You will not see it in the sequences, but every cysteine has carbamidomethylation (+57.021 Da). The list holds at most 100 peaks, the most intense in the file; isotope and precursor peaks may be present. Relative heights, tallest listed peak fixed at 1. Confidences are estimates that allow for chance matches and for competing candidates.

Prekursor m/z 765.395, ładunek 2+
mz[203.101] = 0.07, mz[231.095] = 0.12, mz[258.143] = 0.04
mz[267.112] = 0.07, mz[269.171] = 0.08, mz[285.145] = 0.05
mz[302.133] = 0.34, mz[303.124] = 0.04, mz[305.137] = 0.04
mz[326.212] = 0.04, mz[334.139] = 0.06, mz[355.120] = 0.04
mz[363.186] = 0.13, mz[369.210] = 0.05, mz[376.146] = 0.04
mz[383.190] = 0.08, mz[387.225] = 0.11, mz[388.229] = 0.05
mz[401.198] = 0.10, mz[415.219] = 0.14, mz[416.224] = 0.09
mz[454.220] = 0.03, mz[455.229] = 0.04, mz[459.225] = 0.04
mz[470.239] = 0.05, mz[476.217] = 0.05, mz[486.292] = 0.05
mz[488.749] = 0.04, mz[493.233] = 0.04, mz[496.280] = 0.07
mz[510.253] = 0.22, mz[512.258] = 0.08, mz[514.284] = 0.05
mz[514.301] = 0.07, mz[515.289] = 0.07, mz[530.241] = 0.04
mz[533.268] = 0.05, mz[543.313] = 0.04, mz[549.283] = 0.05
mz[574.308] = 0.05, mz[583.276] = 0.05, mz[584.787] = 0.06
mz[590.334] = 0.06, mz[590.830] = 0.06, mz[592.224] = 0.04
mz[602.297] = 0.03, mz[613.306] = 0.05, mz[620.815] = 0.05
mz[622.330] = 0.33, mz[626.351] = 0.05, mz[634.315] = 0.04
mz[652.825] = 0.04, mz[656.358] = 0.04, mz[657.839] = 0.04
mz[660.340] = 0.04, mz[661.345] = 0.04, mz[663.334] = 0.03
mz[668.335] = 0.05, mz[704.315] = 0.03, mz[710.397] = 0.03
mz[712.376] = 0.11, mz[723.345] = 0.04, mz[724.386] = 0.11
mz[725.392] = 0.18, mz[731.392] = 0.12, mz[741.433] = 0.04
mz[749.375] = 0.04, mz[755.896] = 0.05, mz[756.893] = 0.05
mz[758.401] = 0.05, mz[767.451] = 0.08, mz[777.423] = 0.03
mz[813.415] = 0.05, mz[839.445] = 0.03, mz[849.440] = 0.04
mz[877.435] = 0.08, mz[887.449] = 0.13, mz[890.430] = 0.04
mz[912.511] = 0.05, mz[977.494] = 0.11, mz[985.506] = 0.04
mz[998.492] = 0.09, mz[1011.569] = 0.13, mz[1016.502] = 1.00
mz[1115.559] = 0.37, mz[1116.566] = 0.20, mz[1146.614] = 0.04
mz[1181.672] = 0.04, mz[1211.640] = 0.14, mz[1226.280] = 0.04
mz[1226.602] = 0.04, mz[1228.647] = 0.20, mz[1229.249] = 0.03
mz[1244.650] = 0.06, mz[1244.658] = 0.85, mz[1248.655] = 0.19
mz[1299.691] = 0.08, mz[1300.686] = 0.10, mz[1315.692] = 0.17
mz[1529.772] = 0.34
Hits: {"TEALVEYTLFSEK": "confident, 99%"}
Modifications: none; Share of listed intensity explained: 42%; Protein match: Lycopene beta-cyclase (SAMN05444388_108104, A0A1M5RD12); Residues: 211-223; Taxon: Flavobacterium johnsoniae; Measured neutral mass: 1528.775 Da; Residues whose order the peaks leave open: T1-E2, T8-L9, S11-K13
Labelled peaks: 203.101: a2+; 231.095: b2+; 258.143: y2-H2O+; 302.133: b3+; 363.186: y3+; 387.225: a4+; 388.229: a4+ isotope; 415.219: b4+; 486.292: a5+; 493.233: y4-NH3+; 496.280: b5-H2O+; 510.253: y4+; 514.284: b5+; 549.283: y9-H2O++; 724.386: y6+; 887.449: y7+; 998.492: y8-H2O+; 1016.502: y8+; 1115.559: y9+; 1116.566: y9+ isotope; 1228.647: y10+; 1299.691: y11+; 1300.686: y11+ isotope; 1529.772: precursor+

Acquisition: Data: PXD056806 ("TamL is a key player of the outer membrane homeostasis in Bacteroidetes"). The sample was obtained from Flavobacterium johnsoniae. Sample details: medium: CYE medium. Protein cleavage by trypsin. Analysis was carried out on timsTOF Pro.